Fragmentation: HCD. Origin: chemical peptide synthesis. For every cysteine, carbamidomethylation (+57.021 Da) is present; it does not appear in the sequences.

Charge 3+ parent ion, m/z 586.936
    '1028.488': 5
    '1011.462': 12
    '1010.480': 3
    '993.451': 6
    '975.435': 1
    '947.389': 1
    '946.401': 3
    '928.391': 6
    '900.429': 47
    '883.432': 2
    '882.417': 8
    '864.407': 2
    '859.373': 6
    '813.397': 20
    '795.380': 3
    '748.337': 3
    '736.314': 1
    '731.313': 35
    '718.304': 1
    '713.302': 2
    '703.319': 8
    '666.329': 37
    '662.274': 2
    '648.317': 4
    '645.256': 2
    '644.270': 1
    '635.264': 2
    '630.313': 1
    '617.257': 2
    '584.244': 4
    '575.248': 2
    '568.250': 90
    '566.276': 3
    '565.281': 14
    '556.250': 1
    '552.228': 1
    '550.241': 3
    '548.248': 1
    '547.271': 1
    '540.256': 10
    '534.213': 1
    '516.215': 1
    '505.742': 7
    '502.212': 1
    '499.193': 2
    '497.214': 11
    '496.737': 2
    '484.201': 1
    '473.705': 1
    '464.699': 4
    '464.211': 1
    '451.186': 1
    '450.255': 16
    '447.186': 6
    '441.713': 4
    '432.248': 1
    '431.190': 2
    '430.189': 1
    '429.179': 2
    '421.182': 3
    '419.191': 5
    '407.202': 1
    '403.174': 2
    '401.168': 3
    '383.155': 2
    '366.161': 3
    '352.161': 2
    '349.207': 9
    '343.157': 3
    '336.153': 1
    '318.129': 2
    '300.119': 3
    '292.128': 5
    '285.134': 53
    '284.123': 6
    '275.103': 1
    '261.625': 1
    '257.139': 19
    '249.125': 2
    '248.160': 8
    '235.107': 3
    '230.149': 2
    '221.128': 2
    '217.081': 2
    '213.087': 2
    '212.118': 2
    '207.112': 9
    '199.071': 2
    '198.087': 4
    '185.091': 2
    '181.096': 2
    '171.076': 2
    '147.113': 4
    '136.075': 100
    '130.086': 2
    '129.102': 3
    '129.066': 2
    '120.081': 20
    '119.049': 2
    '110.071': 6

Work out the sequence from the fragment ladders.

The precursor ion (m/z 586.936, charge 3+) has a neutral mass of 1757.786 Da.

The y-ion series, read from the C-terminus, with a start of 19.018 (water plus a proton):
y1 147.113: +128.095 = K
y2 248.160: +101.047 = T
y3 349.207: +101.047 = T
y4 450.255: +101.048 = T
y5 565.281: +115.026 = D
y6 666.329: +101.048 = T
y7 813.397: +147.068 = F
y8 900.429: +87.032 = S
y9 1028.488: +128.059 = Q
End of the y ladder to MH+: 730.31 = a stretch that the mass alone does not identify

In the b series, reading runs from the N-terminus and begins at a proton (1.007):
b2 285.134: +284.127 = perhaps F + H (order unknown)
b4 497.214: +212.080 = perhaps D + P (order unknown)
b5 568.250: +71.036 = A
b6 731.313: +163.063 = Y
b7 859.373: +128.060 = Q
b8 946.401: +87.028 = S

Result: (284.127 Da)(212.080 Da)AYQSFTDTTTK, incomplete where a mass is shown.

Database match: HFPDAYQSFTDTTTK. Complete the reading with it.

284.127 = HF (calculated 284.127)
212.080 = PD (calculated 212.080)
Its calculated mass is 1757.790 Da, and the precursor gives 1757.786.

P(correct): 0.99
Annotated peaks:
  110.071 Imm-H
  120.081 Imm-F
  129.102 y1-H2O
  130.086 y1-NH3
  136.075 Imm-Y
  147.113 y1
  185.091 internal PD-CO
  199.071 internal TD-H2O
  207.112 internal AY-CO
  213.087 internal PD
  217.081 internal TD
  221.128 internal FT-CO
  230.149 y2-H2O
  235.107 internal AY
  248.160 y2
  249.125 internal FT
  257.139 a2
  284.123 internal PDA
  285.134 b2
  292.128 internal YQ
  300.119 internal TDT-H2O
  318.129 internal TDT
  336.153 internal SFT
  349.207 y3
  366.161 b6++
  407.202 y7++
  421.182 b7-H2O++
  430.189 b7++
  431.190 internal FPDA
  432.248 y4-H2O
  441.713 y8-H2O++
  447.186 internal PDAY
  450.255 y4
  464.211 internal QSFT
  464.699 b8-H2O++
  473.705 b8++
  497.214 b4
  505.742 y9-H2O++
  540.256 a5
  547.271 y5-H2O
  550.241 b5-H2O
  565.281 y5
  568.250 b5
  575.248 internal PDAYQ
  648.317 y6-H2O
  662.274 internal PDAYQS
  666.329 y6
  703.319 a6
  713.302 b6-H2O
  731.313 b6
  795.380 y7-H2O
  813.397 y7
  859.373 b7
  882.417 y8-H2O
  900.429 y8
  928.391 b8-H2O
  946.401 b8
  1010.480 y9-H2O
  1011.462 y9-NH3
  1028.488 y9